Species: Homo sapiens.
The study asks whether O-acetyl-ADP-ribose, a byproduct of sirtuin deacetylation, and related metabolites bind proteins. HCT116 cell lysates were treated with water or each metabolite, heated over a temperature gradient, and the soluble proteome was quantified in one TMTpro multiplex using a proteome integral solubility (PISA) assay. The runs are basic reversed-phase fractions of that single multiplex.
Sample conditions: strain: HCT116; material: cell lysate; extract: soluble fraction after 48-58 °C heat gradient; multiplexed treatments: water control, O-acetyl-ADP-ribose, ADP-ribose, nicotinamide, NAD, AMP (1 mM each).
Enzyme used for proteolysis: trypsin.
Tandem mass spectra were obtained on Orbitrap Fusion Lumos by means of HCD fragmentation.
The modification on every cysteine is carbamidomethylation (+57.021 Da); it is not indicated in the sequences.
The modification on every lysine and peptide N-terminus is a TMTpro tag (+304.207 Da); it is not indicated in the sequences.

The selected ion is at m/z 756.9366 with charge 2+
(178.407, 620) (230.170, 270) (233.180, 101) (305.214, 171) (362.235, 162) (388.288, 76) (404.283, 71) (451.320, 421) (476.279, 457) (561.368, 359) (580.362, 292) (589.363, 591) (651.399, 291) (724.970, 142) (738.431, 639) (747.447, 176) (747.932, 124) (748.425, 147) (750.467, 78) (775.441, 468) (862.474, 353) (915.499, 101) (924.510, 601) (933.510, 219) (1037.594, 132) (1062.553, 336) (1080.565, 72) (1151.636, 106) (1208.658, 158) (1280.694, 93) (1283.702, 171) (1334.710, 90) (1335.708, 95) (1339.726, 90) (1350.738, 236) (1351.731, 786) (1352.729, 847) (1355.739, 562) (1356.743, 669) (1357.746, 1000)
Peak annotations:
451.32 y_1+ +K
580.36 y_2+ +E
651.40 y_3+ +A
738.43 y_4+ +S
924.51 y_5+ +W
1037.59 y_6+ +I
1151.64 y_7+ +N
362.24 b_1+ +G
476.28 b_2+ +N
589.36 b_3+ +I
775.44 b_4+ +W
862.47 b_5+ +S
933.51 b_6+ +A
1062.55 b_7+ +E
915.50 b_6-H2O+
561.37 a_3+
747.45 a_4+
747.93 precursor-H2O++
748.43 precursor-NH3++
305.21 tag ion
Assignment: GNIWSAEK
Assignment confidence: 99%
Modifications: only the fixed ones; Molecular formula: C56[13C]14H111N13[15N]4O19; Error: -0.4 ppm; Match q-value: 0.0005; From protein: Anillin (ANLN, Q9NQW6); Species: Homo sapiens; Residues the ladder does not order: none